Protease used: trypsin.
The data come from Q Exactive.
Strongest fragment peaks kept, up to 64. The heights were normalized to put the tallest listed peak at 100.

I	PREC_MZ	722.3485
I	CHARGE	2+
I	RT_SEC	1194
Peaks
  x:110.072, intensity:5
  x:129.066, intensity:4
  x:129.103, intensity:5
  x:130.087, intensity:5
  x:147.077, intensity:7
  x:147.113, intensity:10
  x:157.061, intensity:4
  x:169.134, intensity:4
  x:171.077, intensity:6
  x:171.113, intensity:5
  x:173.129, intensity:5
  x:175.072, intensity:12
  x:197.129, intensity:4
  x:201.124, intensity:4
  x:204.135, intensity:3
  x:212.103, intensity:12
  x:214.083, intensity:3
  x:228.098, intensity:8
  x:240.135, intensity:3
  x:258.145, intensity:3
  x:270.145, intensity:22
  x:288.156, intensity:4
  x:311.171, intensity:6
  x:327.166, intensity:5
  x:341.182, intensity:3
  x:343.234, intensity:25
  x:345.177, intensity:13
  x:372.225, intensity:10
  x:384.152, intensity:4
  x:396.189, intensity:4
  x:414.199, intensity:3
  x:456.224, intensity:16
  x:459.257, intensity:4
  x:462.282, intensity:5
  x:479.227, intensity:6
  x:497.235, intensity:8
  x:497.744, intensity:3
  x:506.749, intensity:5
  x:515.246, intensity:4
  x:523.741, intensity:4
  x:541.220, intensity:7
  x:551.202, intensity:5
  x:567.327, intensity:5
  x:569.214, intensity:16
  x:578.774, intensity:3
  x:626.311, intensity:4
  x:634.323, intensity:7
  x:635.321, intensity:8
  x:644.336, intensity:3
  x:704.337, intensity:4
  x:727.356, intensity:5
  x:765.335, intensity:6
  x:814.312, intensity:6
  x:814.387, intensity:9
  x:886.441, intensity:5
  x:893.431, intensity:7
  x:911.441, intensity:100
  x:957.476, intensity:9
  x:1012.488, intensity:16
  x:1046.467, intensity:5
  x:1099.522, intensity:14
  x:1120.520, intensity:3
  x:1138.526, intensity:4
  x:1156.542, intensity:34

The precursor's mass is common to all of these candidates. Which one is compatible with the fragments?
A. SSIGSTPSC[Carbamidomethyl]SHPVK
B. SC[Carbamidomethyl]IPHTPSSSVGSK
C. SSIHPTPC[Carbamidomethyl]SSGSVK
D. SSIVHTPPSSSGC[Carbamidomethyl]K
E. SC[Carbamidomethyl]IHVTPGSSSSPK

The answer is SSIGSTPSC[Carbamidomethyl]SHPVK, option A. How many b and y ions match? 16 for A, 1 for B, 6 for C, 6 for D and 1 for E.

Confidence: confident
Peak identities: 110.072: immonium H, 129.103: y1-18, 130.087: y1-17, 147.077: a2, 147.113: y1, 157.061: b2-18, 169.134: int. PV-28, 171.113: int. IG, 173.129: int. SI-28, 175.072: b2, 197.129: int. PV, 201.124: int. SI, 240.135: int. SIG-18, 258.145: int. SIG, 270.145: b3-18, 288.156: b3, 327.166: b4-18, 343.234: y3, 345.177: b4, 414.199: b5-18, 456.224: y8^2+, 462.282: y4-18, 497.744: y9-18^2+, 506.749: y9^2+, 515.246: b6-18, 567.327: y5, 569.214: int. PSC[Carbamidomethyl]SH, 578.774: y11^2+, 626.311: y12-18^2+, 635.321: y12^2+, 727.356: y6, 814.387: y7, 893.431: y8-18, 911.441: y8, 1012.488: y9, 1099.522: y10, 1138.526: y11-18, 1156.542: y11